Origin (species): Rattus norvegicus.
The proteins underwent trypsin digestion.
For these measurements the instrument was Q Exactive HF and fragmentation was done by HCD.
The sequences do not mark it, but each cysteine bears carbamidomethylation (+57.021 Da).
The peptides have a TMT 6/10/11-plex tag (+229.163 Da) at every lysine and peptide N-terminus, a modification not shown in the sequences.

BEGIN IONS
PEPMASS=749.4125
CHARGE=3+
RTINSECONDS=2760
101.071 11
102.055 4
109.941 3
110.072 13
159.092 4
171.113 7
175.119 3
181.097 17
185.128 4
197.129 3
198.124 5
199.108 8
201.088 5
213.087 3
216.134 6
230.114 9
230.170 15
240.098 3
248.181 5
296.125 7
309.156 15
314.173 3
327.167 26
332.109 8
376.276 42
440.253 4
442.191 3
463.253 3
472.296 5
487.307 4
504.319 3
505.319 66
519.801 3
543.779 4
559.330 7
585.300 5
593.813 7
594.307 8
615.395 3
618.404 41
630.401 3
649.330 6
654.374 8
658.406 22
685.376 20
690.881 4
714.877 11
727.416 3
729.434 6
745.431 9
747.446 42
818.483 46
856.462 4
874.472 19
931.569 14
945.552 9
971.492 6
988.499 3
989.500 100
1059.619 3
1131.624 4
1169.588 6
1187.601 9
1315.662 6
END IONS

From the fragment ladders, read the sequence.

The neutral mass is 2245.216 Da for the 3+ precursor at m/z 749.4125.

y series, C-terminal residue first, counted from water plus a proton (19.018):
y1 376.276: +357.258 = K(+229.16)
y2 505.319: +129.043 = E
y3 618.404: +113.085 = L/I
y4 747.446: +129.042 = E
y5 818.483: +71.037 = A
y6 931.569: +113.086 = L/I
y7 1059.619: +128.050 = Q
Difference between MH+ and the last y ion: 1186.60 = a gap, left open

Beginning at a proton (1.007), read the b ions from the N-terminus:
b2 472.296: +471.289 = a gap (could be E + L/I, after taking off the terminal +229.16, in either order)
b3 559.330: +87.034 = S
b5 745.431: +186.101 = a gap (could be S + V, in either order)
b6 874.472: +129.041 = E
b7 989.500: +115.028 = D
b9 1187.601: +198.101 = a gap (could be P + T, in either order)
b10 1315.662: +128.061 = Q

Putting the steps together: <471.289>S<186.101>ED<198.101>QLAELEK. This is not a full sequence. Each L may be isoleucine.

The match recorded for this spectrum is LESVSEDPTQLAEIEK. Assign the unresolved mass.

[TMT6plex]-LE weighs 471.290, for the gap of 471.289.
VS weighs 186.100, for the gap of 186.101.
PT weighs 198.100, for the gap of 198.101.
Peptide mass: 2245.210 Da (calculated).

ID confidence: almost certain
Labelled peaks:
  989.500 b7
  505.319 y2
  818.483 y5
  747.446 y4
  376.276 y1
  618.404 y3
  327.167 int(PTQ)
  874.472 b6
  181.097 int(PT-18)
  309.156 int(PTQ-18)
  230.170 intact tag
  931.569 y6
  101.071 imm(Q)
  745.431 b5
  1187.601 b9
  230.114 int(TQ)
  332.109 int(SED)
  199.108 int(PT)
  559.330 b3
  171.113 int(PT-28)
  971.492 b7-18
  1169.588 b9-18
  1315.662 b10
  729.434 y4-18
  472.296 b2
  201.088 int(AE)
  185.128 int(LA)
  487.307 y2-18
  102.055 imm(E)
  856.462 b6-18
  440.253 int(PTQL)
  442.191 int(DPTQ)
  1059.619 y7
  314.173 int(LAE)
  727.416 b5-18
  213.087 int(DP)